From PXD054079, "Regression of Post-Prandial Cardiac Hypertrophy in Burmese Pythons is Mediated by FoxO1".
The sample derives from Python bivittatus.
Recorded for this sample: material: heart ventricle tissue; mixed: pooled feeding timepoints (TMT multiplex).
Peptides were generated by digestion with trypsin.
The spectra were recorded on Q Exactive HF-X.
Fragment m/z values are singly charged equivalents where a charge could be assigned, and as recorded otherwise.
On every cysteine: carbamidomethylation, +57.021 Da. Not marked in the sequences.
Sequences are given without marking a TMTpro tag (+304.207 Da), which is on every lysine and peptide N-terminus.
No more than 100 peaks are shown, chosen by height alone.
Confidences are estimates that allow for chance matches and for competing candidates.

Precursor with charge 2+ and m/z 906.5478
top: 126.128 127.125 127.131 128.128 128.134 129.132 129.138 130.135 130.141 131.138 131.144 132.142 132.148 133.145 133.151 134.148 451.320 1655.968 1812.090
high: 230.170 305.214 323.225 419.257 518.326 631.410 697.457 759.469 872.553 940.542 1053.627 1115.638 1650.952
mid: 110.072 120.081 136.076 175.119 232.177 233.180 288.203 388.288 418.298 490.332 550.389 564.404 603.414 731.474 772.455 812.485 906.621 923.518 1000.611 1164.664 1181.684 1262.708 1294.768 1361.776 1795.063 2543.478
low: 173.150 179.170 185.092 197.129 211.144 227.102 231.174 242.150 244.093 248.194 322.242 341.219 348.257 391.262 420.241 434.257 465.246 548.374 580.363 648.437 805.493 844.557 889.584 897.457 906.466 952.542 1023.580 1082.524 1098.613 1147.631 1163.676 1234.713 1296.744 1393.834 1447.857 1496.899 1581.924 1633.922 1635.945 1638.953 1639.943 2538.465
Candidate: NVLQIQDFVK
Probability correct: 0.99
Monoisotopic mass: 1811.0802 Da | Error: +0.5 ppm | Bonds covered: 9 of 9 | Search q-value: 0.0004 | Precursor neutral mass: 1811.081 Da | Residues whose order the peaks leave open: none
Fragment matches: imm. F = 120.081 | reporter ion = 126.128 | reporter ion = 127.125 | reporter ion = 127.131 | reporter ion = 128.128 | reporter ion = 128.134 | reporter ion = 129.132 | reporter ion = 129.138 | reporter ion = 130.135 | reporter ion = 130.141 | reporter ion = 131.138 | reporter ion = 131.144 | reporter ion = 132.142 | reporter ion = 132.148 | reporter ion = 133.145 | reporter ion = 133.151 | reporter ion = 134.148 | int. LQ = 242.150 | int. QD = 244.093 | whole tag = 305.214 | int. VLQ = 341.219 | a1 = 391.262 | b1 = 419.257 | y1 = 451.320 | a2 = 490.332 | b2 = 518.326 | y2 = 550.389 | a3 = 603.414 | b3 = 631.410 | y3 = 697.457 | a4 = 731.474 | b4 = 759.469 | y4 = 812.485 | a5 = 844.557 | b5 = 872.553 | y5-NH3 = 923.518 | y5 = 940.542 | b6 = 1000.611 | y6 = 1053.627 | b7-NH3 = 1098.613 | b7 = 1115.638 | y7-H2O = 1163.676 | y7-NH3 = 1164.664 | y7 = 1181.684 | a8 = 1234.713 | b8 = 1262.708 | y8 = 1294.768 | b9 = 1361.776 | y9 = 1393.834 | prec = 1812.090